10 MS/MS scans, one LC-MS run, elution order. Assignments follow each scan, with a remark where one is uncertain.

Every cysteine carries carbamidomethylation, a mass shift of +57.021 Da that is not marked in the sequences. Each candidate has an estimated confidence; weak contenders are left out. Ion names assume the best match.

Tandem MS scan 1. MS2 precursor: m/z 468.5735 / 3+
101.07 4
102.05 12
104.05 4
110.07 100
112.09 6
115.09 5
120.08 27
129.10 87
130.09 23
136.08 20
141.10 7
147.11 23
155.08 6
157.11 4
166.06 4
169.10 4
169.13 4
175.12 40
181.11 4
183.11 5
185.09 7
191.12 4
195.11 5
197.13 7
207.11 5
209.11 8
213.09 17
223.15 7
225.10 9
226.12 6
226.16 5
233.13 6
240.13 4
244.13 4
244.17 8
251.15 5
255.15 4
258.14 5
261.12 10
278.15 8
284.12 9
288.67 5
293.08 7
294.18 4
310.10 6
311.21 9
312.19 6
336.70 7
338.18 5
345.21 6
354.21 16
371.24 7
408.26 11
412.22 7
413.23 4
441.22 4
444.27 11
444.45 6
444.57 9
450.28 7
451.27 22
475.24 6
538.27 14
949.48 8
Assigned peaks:
147.11  y1 +K
278.15  y2 +M
441.22  y3 +Y
538.27  y4 +P
949.48  y8
475.24  y8^2+
129.10  y1-H2O
130.09  y1-NH3
261.12  y2-NH3
310.10  b3-NH3
102.05  imm(E)
104.05  imm(M)
136.08  imm(Y)
Possible peptides:
  NPDKPGEKPYMK (confidence 90%)

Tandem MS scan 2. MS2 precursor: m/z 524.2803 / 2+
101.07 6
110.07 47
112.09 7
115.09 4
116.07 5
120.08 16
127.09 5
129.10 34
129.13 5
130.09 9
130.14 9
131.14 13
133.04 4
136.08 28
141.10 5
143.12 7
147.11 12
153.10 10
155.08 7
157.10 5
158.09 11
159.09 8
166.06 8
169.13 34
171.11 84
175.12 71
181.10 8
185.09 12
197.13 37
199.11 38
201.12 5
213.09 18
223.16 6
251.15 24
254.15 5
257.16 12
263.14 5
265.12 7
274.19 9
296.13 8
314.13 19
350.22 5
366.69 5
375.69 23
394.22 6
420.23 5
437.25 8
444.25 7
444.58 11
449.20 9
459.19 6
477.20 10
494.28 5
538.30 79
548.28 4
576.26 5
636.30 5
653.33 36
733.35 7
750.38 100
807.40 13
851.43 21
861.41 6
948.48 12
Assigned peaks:
175.12  y1 +R
274.19  y2 +V
437.25  y3 +Y
538.30  y4 +T
653.33  y5 +D
750.38  y6 +P
375.69  y6^2+
851.43  y7 +T
948.48  y8 +P
197.13  b2 +VP
158.09  y1-NH3
257.16  y2-NH3
420.23  y3-NH3
636.30  y5-NH3
733.35  y6-NH3
366.69  y6-H2O^2+
169.13  a2
171.11  int. PT-CO
181.10  int. PT-H2O
185.09  int. PD-CO
199.11  int. PT
213.09  int. PD
263.14  int. YV
265.12  int. TY
296.13  int. TPD-H2O
314.13  int. TPD
477.20  int. PDTY
112.09  imm(R-NH3)
136.08  imm(Y)
Possible peptides:
  VPTPDTYVR (confidence 99%)

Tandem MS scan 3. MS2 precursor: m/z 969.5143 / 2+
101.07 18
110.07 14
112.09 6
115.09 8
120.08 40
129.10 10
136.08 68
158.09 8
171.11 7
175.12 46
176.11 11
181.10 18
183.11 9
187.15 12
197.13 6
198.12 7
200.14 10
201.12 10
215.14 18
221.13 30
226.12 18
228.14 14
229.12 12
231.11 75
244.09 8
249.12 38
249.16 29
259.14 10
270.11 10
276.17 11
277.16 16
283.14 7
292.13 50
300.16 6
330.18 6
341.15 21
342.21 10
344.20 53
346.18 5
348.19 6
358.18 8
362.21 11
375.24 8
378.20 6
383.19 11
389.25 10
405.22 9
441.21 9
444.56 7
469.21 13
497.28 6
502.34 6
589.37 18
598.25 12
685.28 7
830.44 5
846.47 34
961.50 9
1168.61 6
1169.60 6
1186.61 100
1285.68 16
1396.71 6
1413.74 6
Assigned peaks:
175.12  y1 +R
276.17  y2 +T
389.25  y3 +L
502.34  y4 +L
589.37  y5 +S
846.47  y7 +QE
961.50  y8 +D
1186.61  y10 +PQ
1285.68  y11 +V
1413.74  y12 +Q
249.12  b2 +FT
362.21  b3 +L
158.09  y1-NH3
259.14  y2-NH3
1168.61  y10-H2O
1396.71  y12-NH3
231.11  b2-H2O
344.20  b3-H2O
221.13  a2
183.11  int. SL-H2O
187.15  int. TL-CO
197.13  int. VP
198.12  int. PQ-CO
200.14  int. QV-CO
201.12  int. SL
215.14  int. TL
226.12  int. PQ
228.14  int. QV
244.09  int. QD
249.16  int. LY-CO
277.16  int. LY
292.13  int. YQ
341.15  int. PQD
378.20  int. TLY
405.22  int. LYQ
469.21  int. PQDQ
598.25  int. PQDQE
685.28  int. PQDQES
101.07  imm(Q)
112.09  imm(R-NH3)
120.08  imm(F)
136.08  imm(Y)
Possible peptides:
  FTLYQVPQDQESLLTR (confidence 99%)

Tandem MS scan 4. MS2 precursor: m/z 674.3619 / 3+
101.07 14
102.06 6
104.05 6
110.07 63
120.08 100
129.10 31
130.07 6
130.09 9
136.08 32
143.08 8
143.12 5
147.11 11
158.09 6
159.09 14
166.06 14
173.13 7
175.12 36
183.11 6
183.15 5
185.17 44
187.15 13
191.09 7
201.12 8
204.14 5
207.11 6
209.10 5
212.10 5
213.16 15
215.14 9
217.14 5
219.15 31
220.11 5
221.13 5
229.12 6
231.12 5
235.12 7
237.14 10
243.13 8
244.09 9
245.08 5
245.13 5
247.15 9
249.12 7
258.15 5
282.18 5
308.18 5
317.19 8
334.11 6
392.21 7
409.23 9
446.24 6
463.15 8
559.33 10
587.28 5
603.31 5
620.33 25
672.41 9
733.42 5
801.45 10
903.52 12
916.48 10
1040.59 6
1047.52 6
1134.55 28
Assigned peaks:
175.12  y1 +R
409.23  y3 +PH
620.33  y5 +PN
733.42  y6 +I
903.52  y8 +GL
1040.59  y9 +H
247.15  b2 +VF
158.09  y1-NH3
392.21  y3-NH3
603.31  y5-NH3
219.15  a2
308.18  int. HGL
101.07  imm(Q)
102.06  imm(E)
110.07  imm(H)
120.08  imm(F)
Possible peptides:
  VFTLDQFEHGLIPNPHR as its M+1 isotope (confidence 85%)

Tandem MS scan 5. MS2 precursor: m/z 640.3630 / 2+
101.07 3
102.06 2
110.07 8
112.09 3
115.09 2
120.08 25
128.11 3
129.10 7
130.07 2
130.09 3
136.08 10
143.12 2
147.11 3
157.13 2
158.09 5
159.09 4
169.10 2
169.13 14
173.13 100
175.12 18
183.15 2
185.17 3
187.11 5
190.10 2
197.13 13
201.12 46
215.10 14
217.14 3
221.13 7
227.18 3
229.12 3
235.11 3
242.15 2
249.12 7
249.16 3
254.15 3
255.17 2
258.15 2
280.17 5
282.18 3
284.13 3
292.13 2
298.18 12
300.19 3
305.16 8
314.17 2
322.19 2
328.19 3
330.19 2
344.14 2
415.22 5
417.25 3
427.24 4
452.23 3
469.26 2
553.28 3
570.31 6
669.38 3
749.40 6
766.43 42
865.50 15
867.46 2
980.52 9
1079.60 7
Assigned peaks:
175.12  y1 +R
322.19  y2 +F
469.26  y3 +F
570.31  y4 +T
669.38  y5 +V
766.43  y6 +P
865.50  y7 +V
980.52  y8 +D
1079.60  y9 +V
201.12  b2 +SI
300.19  b3 +V
415.22  b4 +D
158.09  y1-NH3
305.16  y2-NH3
452.23  y3-NH3
553.28  y4-NH3
749.40  y6-NH3
282.18  b3-H2O
173.13  a2
169.13  int. VP-CO
187.11  int. VD-CO
197.13  int. VP
215.10  int. VD
221.13  int. TF-CO
249.12  int. TF
280.17  int. PVT-H2O
298.18  int. PVT
314.17  int. VDV
328.19  int. IVD
112.09  imm(R-NH3)
120.08  imm(F)
Possible peptides:
  SIVDVPVTFFR (confidence 99%)

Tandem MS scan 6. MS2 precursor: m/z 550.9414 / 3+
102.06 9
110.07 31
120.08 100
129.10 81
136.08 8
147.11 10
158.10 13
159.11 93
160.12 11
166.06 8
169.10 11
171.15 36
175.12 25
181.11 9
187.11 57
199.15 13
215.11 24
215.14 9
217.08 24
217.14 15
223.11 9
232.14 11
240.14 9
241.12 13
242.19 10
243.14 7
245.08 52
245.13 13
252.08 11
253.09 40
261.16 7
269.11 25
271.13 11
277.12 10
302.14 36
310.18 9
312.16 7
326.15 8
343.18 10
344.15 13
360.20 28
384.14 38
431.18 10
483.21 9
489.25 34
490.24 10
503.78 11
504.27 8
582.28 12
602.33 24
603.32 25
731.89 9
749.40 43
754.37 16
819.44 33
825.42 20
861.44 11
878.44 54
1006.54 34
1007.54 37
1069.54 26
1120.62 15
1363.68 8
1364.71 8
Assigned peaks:
223.11  y2 +FG
754.37  y6
825.42  y7 +A
1069.54  y9 +PF
199.15  b2 +VV
582.28  b5 +MHD
171.15  a2
110.07  imm(H)
120.08  imm(F)
Possible peptides:
  VVMHDPFAMRPFFG (confidence 75%)

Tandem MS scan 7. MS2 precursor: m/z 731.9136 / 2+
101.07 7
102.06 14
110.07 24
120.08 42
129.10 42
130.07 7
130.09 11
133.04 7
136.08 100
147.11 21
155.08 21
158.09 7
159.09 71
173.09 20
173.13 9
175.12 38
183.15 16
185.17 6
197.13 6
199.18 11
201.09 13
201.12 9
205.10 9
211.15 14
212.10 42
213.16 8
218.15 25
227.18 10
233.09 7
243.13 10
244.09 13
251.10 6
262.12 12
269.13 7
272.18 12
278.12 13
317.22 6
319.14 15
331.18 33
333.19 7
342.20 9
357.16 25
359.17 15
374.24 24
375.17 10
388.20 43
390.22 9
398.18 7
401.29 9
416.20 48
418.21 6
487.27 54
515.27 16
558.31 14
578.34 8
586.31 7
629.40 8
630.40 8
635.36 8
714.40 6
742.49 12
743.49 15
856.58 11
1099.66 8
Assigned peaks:
175.12  y1 +R
401.29  y3 +LI
629.40  y5 +VE
742.49  y6 +L
201.09  b2 +EA
158.09  y1-NH3
102.06  a1
173.09  a2
136.08  imm(Y)
630.40  y5 13C
743.49  y6 13C
Possible peptides:
  EAYNEILVELIR as its M+1 isotope (confidence 45%)

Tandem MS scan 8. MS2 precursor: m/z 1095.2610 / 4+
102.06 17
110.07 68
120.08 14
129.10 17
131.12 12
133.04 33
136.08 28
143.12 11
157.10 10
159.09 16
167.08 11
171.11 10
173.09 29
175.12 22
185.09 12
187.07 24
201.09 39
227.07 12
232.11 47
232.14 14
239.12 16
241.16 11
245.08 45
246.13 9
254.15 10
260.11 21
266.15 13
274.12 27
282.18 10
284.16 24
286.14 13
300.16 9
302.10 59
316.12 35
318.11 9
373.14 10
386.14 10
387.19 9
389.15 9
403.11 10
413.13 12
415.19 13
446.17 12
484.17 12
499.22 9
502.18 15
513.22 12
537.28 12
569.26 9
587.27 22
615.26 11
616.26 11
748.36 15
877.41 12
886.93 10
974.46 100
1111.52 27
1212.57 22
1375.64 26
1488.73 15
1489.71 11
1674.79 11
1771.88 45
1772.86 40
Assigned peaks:
175.12  y1 +R
232.14  y2 +G
748.36  y6
877.41  y7 +E
974.46  y8 +P
569.26  y9^2+ +Y
245.08  b2 +ED
227.07  b2-H2O
413.13  b4-H2O
102.06  a1
266.15  int. VPS-H2O
284.16  int. VPS
286.14  int. VEG
300.16  int. EGI
302.10  int. DEG
318.11  int. EGM
389.15  int. CVE
415.19  int. DEGI
110.07  imm(H)
133.04  imm(C(cam))
136.08  imm(Y)
159.09  imm(W)
Possible peptides:
  EDEGILCVEGMKGGAVHM[Oxidation]DYNCVPSVIYTYPECAWVGR (confidence 30%)
  EDEGILCVEGM[Oxidation]KGGAVHMDYNCVPSVIYTYPECAWVGR (confidence 30%)
The fragments leave the site open.

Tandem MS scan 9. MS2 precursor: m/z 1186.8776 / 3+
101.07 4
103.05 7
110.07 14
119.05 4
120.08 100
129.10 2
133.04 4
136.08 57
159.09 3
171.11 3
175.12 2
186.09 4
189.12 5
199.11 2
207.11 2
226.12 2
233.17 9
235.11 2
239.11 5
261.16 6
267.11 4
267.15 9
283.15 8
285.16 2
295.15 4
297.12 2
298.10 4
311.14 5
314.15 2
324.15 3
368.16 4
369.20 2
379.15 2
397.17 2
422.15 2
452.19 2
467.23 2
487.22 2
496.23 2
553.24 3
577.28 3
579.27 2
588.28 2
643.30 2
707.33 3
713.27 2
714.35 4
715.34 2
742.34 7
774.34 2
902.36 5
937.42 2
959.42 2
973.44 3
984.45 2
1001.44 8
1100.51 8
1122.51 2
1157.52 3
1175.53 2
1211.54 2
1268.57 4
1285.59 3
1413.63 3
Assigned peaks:
189.12  y2 +LG
742.34  b6
902.36  b7 +C
1001.44  b8 +V
1100.51  b9 +V
1157.52  b10 +G
579.27  b10^2+
1285.59  b11 +Q
643.30  b11^2+
707.33  b12^2+ +Q
1175.53  b20^2+
171.11  y2-H2O
1268.57  b11-NH3
973.44  a8
186.09  int. GQ
199.11  int. PT
207.11  int. AY-CO
233.17  int. FL-CO
235.11  int. AY
239.11  int. TH
261.16  int. FL
267.11  int. HE
267.15  int. FF-CO
283.15  int. YF-CO
285.16  int. VGQ
295.15  int. FF
298.10  int. HC
311.14  int. YF
314.15  int. GQQ
324.15  int. WH
368.16  int. THE
379.15  int. CFA
397.17  int. HCV
422.15  int. NCF
452.19  int. HEAN
467.23  int. VTHE
496.23  int. HCVV
101.07  imm(Q)
110.07  imm(H)
120.08  imm(F)
133.04  imm(C(cam))
136.08  imm(Y)
159.09  imm(W)
Possible peptides:
  YGPTWHCVVGQQYGSYVTHEANCFAYFFLG (confidence 90%)

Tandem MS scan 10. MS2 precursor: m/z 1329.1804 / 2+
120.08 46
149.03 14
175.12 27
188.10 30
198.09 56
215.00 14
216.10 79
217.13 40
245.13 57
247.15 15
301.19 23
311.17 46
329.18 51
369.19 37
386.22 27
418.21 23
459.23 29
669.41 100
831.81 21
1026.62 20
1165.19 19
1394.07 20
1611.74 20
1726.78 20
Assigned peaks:
175.12  y1 +R
386.22  y3 +PN
669.41  y6 +LGL
216.10  b2 +NT
329.18  b3 +L
369.19  y3-NH3
198.09  b2-H2O
311.17  b3-H2O
188.10  a2
301.19  a3
217.13  int. FP-CO
245.13  int. FP
247.15  int. FV
459.23  int. PFVD
120.08  imm(F)
Possible peptides:
  NTLIFPFVDVQCEYFDLGLPNR (confidence 90%)

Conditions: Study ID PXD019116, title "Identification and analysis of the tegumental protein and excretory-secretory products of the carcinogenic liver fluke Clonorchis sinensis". The study covers Rattus norvegicus and Clonorchis sinensis. Proteome characterisation of adult Clonorchis sinensis liver flukes, a carcinogenic parasite, to find excretory-secretory products, tegument proteins and outer surface proteins. Three fractions were each analysed once: 6-h culture supernatant, sequentially extracted tegument, and surface-biotinylated proteins purified by streptavidin. Sample details: time: adult stage. Cleavage enzyme: trypsin. These spectra were measured on LTQ Orbitrap Elite.